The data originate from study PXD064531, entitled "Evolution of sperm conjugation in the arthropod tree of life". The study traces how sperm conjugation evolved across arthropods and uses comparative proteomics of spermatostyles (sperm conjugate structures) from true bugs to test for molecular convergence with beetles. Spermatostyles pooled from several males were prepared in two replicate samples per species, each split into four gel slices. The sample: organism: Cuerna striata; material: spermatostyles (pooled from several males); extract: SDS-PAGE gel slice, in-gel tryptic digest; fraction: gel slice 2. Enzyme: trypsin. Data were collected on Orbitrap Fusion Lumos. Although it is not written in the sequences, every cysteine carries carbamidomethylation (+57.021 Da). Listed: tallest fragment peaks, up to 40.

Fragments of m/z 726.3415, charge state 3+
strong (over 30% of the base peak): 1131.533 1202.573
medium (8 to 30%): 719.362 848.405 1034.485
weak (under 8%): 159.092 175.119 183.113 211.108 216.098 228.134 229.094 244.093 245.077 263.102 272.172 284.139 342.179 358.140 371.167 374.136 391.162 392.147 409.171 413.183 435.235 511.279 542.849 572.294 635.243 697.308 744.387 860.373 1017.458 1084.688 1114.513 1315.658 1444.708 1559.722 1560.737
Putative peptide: INNEFDEIAPWEFHYPR
Estimated probability: 99%
Could also be: none close
Mods: none; Chemical formula: C102H137N25O29; Theoretical neutral mass: 2176.0014 Da; Intensity explained: 90%; Bond coverage: 14 of 16; Residues whose order the peaks leave open: I1-N2, E4-F5
Ions assigned: 159.092 is imm. W, 175.119 is y1, 211.108 is b2-NH3, 216.098 is NE-CO internal, 228.134 is b2, 229.094 is NN internal, 244.093 is NE internal, 245.077 is DE internal, 263.102 is FD internal, 272.172 is y2, 284.139 is PW internal, 342.179 is b3, 374.136 is EFD-H2O internal, 391.162 is NEF internal, 392.147 is EFD internal, 413.183 is PWE internal, 435.235 is y3, 572.294 is y4, 697.308 is PWEFH internal, 719.362 is y5, 848.405 is y6, 860.373 is PWEFHY internal, 1017.458 is y7-NH3, 1034.485 is y7, 1114.513 is y8-NH3, 1131.533 is y8, 1202.573 is y9, 1315.658 is y10, 1444.708 is y11, 1559.722 is y12